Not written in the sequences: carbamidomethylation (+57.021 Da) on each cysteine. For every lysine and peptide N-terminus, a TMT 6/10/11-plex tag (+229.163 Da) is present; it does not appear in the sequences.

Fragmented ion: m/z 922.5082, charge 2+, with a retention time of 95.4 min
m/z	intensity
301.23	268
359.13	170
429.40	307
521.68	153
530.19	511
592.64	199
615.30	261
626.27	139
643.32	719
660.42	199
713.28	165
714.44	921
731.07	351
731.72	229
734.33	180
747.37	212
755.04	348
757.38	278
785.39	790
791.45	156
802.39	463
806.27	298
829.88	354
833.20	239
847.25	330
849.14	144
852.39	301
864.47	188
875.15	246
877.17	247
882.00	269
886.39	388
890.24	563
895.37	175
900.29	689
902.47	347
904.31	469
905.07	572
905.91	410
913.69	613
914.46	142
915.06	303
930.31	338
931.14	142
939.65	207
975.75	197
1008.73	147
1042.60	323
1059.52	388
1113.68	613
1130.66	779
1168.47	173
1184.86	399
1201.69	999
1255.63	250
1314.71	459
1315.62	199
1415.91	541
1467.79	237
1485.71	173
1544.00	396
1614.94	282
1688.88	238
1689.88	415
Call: AQTLAAEQAAATEALR
Conf.: 99%
Modifications: only the fixed ones | Theoretical neutral mass: 1843.0002 Da | Precursor error: +0.9 ppm | Explained intensity: 52% | Bond coverage: 12 of 15 | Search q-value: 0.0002 | Observed mass: 1843.002 Da | Residues the ladder does not order: T12-E13, A14-R16
Peak assignments:
m/z 301.23: b1
m/z 359.13: y3
m/z 429.40: b2
m/z 530.19: b3 or y10²⁺
m/z 615.30: a4
m/z 626.27: b4-NH3
m/z 643.32: b4
m/z 660.42: y6
m/z 713.28: y7-H2O
m/z 714.44: b5
m/z 757.38: a6
m/z 785.39: b6
m/z 802.39: y8
m/z 913.69: p-H2O²⁺
m/z 930.31: y9
m/z 931.14: y9+i
m/z 1042.60: b8
m/z 1059.52: y10
m/z 1113.68: b9
m/z 1130.66: y11
m/z 1201.69: y12
m/z 1255.63: b11
m/z 1314.71: y13
m/z 1315.62: y13+i
m/z 1415.91: y14
m/z 1467.79: b13-H2O
m/z 1485.71: b13
m/z 1544.00: y15

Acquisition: The sample analysed here came from Paratrimastix pyriformis. Recorded for this sample: material: cells; tmt channels: differential centrifugation subcellular fractions (LOPIT). Cleaved with trypsin. The mass spectrometer used was Orbitrap Fusion, with CID as the fragmentation method. Fragment m/z values are accurate only to about 0.5.